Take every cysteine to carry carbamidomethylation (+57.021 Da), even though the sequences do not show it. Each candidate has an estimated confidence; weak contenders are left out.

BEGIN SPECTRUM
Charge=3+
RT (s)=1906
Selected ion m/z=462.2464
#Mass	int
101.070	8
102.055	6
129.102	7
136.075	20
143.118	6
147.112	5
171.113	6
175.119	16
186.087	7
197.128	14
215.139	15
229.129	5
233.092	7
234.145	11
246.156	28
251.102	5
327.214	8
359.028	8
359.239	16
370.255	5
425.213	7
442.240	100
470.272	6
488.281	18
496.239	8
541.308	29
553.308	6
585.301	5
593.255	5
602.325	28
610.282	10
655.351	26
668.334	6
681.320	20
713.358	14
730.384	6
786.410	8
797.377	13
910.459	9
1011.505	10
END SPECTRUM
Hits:
#1 RGLDVNQNEIAR: high
Mass error: -3.2 ppm | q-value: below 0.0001 | From protein: Coronin (A0A3Q0KCF9) | Order not fixed by the main ion series: R1-L3
Ions assigned: [(442.240, "b4"), (541.308, "b5"), (602.325, "y5"), (246.156, "y2"), (655.351, "b6"), (488.281, "y4"), (175.119, "y1"), (359.239, "y3"), (713.358, "y6-NH3"), (327.214, "b3"), (101.070, "imm. Q"), (425.213, "b4-NH3"), (171.113, "internal GL"), (470.272, "y4-H2O"), (143.118, "internal GL-CO"), (102.055, "imm. E"), (730.384, "y6"), (229.129, "y2-NH3"), (585.301, "y5-NH3")]
Probably co-isolated: YDPTIEDSYRK [z=3] - y1 147.112, y4 553.308, y5 668.334, y6 797.377, y7 910.459, y8 1011.505

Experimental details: Biological source: Schistosoma mansoni. Digestion was done with trypsin. Instrument used: Q Exactive HF.